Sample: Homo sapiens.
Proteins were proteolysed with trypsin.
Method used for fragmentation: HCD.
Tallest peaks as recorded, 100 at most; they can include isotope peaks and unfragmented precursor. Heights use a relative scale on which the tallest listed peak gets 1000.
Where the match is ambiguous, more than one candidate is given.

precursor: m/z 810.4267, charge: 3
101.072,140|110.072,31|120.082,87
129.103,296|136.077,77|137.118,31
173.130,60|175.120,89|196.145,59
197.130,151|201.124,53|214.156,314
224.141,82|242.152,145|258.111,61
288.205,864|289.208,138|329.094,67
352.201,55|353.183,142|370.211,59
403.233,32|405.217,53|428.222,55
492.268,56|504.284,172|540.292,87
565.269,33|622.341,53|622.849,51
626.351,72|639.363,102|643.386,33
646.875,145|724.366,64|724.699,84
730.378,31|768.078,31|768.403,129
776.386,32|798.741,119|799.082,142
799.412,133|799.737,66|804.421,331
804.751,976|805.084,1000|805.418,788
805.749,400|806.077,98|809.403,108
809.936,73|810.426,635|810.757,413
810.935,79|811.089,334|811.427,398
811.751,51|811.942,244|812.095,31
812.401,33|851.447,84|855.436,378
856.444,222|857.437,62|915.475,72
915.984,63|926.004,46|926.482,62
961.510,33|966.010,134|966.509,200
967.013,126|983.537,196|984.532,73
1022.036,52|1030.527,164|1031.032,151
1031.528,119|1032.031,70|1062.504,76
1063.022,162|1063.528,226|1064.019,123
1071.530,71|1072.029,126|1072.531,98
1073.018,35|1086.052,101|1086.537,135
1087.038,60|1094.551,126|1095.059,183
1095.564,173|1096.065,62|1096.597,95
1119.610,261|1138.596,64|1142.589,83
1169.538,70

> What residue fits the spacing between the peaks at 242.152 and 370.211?
Observed 128.059, residue mass 128.059, matched to glutamine (Q).

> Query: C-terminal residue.
It is arginine (R).

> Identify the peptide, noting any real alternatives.
QLQETQTKNDFLKSEVHDLR, 0.99

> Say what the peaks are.
y1+: 175.120
y2+: 288.205
y3+: 403.233
y4+: 540.292
y5+: 639.363
y6+: 768.403
y7+: 855.436
y7++: 428.222
y8+: 983.537
y8++: 492.268
y9+: 1096.597
y10++: 622.341
y14++: 851.447
y15++: 915.475
y16++: 966.010
y17++: 1030.527
y18++: 1094.551
b2+: 242.152
b3+: 370.211
b9+: 1071.530
y8-NH3+: 966.509
y18-NH3++: 1086.052
y19-NH3++: 1142.589
b2-H2O+: 224.141
b3-H2O+: 352.201
b3-NH3+: 353.183
b10-NH3+: 1169.538
b18-H2O++: 1062.504
b18-NH3++: 1063.022
a1+: 101.072
a2+: 214.156
parent-H2O+++: 804.421
parent-NH3+++: 804.751
parent+++: 810.426
int. QE: 258.111
int. DFLK: 504.284
Imm-H: 110.072
Imm-F: 120.082
y2+ isotope: 289.208
parent-NH3+++ isotope: 805.084
parent-NH3+++ 2nd isotope: 805.418
parent-NH3+++ 3rd isotope: 805.749
parent+++ isotope: 810.757
parent+++ 2nd isotope: 811.089
parent+++ 3rd isotope: 811.427
y7+ isotope: 856.444
y15++ isotope: 915.984
y8+ isotope: 984.532
y17++ isotope: 1031.032
y17++ 2nd isotope: 1031.528
y17++ 3rd isotope: 1032.031
b18-NH3++ isotope: 1063.528
y18++ isotope: 1095.059
y18++ 2nd isotope: 1095.564
y18++ 3rd isotope: 1096.065

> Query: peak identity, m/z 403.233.
m/z 403.233 is labelled y3+, which refers to the last 3 residues (DLR), charge 1+.

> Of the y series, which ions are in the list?
y1, y2, y3, y4, y5, y6, y7, y8, y9, y10, y14, y15, y16, y17 and y18.